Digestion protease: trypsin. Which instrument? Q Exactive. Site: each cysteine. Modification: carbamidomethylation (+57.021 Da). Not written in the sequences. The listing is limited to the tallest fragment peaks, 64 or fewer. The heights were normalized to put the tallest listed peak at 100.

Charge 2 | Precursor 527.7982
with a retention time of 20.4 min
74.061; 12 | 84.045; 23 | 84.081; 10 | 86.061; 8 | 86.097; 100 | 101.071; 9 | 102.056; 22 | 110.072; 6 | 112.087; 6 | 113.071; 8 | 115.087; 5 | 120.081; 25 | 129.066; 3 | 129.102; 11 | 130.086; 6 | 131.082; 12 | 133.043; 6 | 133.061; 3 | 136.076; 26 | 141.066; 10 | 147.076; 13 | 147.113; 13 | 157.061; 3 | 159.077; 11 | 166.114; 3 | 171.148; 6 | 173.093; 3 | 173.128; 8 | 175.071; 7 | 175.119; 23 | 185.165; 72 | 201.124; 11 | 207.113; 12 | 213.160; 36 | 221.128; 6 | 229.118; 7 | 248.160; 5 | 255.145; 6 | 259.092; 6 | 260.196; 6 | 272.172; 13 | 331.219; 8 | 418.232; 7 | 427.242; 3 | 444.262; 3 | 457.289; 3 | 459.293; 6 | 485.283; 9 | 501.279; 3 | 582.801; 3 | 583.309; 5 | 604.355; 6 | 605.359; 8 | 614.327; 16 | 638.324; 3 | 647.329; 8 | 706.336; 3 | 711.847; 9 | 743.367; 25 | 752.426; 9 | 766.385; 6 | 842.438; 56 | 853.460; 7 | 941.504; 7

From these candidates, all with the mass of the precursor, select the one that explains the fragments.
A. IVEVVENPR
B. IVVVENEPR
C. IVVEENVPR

Final answer: C, IVVEENVPR. Tally of matched b and y ions: 6 for A, 6 for B and 8 for C.

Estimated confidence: confident
Explained peaks:
* 84.045 = E-H2O immonium
* 86.097 = L/I immonium
* 102.056 = E immonium
* 112.087 = R-NH3 immonium
* 175.119 = y1+
* 185.165 = a2+
* 201.124 = int(VE-CO)
* 213.160 = b2+
* 229.118 = int(VE)
* 255.145 = y2-NH3+
* 259.092 = int(EE)
* 272.172 = y2+
* 485.283 = y4+
* 614.327 = y5+
* 743.367 = y6+
* 842.438 = y7+
* 941.504 = y8+